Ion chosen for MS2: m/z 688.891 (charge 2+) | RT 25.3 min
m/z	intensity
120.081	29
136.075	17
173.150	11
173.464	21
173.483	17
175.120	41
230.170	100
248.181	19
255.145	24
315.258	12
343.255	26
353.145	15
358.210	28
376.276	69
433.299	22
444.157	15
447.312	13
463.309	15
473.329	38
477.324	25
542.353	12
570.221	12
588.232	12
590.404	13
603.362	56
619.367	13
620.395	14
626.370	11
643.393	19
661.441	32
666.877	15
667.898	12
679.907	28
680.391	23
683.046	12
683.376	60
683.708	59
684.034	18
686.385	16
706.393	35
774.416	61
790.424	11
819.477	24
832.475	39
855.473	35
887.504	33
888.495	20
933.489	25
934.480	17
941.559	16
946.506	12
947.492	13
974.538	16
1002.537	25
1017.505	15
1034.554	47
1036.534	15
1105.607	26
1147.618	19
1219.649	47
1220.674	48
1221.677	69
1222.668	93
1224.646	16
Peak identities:
175.120  y1+ +R
603.362  y5+
933.489  y9+
343.255  b1+ +(+229.16)-L
774.416  b6+
887.504  b7+ +L
1034.554  b8+ +F
1105.607  b9+ +A
255.145  y2-NH3+
1017.505  y10-NH3+
315.258  a1+
473.329  a3+
120.081  imm(F)
230.170  whole tag
ID: (+229.16)-LTGSADLFAPR
Match probability: 99%
Molecular formula: C59[13C]4H102N15[15N]O18
Calculated mass: 1375.7663 Da
Share of listed intensity explained: 30%
Bonds covered: 7 of 10
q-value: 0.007
Protein's organism: Chlamydomonas reinhardtii
Precursor neutral mass: 1375.767 Da
Order taken from the database: G3-D6

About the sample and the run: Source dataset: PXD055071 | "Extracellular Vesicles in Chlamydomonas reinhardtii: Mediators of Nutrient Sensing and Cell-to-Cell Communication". Species: Chlamydomonas reinhardtii. Sample details: material: extracellular vesicles from culture medium. Protease used: trypsin. MS/MS on Orbitrap Fusion, fragmentation by HCD.